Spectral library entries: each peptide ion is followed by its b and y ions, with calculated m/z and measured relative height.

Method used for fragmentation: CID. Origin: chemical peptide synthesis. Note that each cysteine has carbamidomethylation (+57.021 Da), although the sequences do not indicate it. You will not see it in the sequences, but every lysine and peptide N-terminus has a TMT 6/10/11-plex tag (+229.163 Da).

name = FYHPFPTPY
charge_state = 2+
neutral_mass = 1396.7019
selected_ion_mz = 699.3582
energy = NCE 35
# mz | rel. int. [%] | Annotation
279.134 | 58 | y2
377.239 | 1 | b1
380.182 | 3 | y3
387.710 | 2 | b4++
461.245 | 23 | b5++
477.234 | 23 | y4
509.771 | 2 | b6++
540.302 | 7 | b2
560.295 | 25 | b7++
608.821 | 5 | b8++
624.303 | 2 | y5
677.361 | 64 | b3
721.356 | 19 | y6
774.414 | 2 | b4
921.482 | 100 | b5
1119.583 | 10 | b7

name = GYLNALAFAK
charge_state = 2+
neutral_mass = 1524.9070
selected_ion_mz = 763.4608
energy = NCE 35
# mz | rel. int. [%] | Annotation
287.192 | 12 | b1
376.276 | 88 | y1
389.755 | 1 | y5++
447.313 | 44 | y2
450.255 | 26 | b2
482.295 | 2 | y7++
538.837 | 5 | y8++
563.339 | 41 | b3
594.381 | 71 | y3
620.369 | 11 | y9++
665.418 | 91 | y4
677.382 | 74 | b4
748.419 | 100 | b5
778.502 | 60 | y5
849.540 | 56 | y6
861.503 | 83 | b6
932.540 | 68 | b7
963.582 | 50 | y7
1076.667 | 24 | y8
1079.609 | 35 | b8
1150.646 | 30 | b9
1239.730 | 6 | y9

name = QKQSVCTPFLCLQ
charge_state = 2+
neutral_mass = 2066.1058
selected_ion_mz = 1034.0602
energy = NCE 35
# mz | rel. int. [%] | Annotation
358.229 | 2 | b1
420.191 | 3 | y3
533.275 | 2 | y4
595.342 | 4 | b6++
645.866 | 15 | b7++
680.344 | 2 | y5
694.392 | 2 | b8++
715.487 | 4 | b2
767.926 | 44 | b9++
777.396 | 26 | y6
824.468 | 43 | b10++
843.545 | 7 | b3
878.444 | 6 | y7
904.484 | 100 | b11++
930.577 | 9 | b4
961.026 | 88 | b12++
1189.676 | 15 | b6
1224.575 | 1 | y10
1290.724 | 46 | b7
1352.634 | 1 | y11
1534.845 | 10 | b9
1647.929 | 16 | b10
1709.892 | 2 | y12
1807.960 | 2 | b11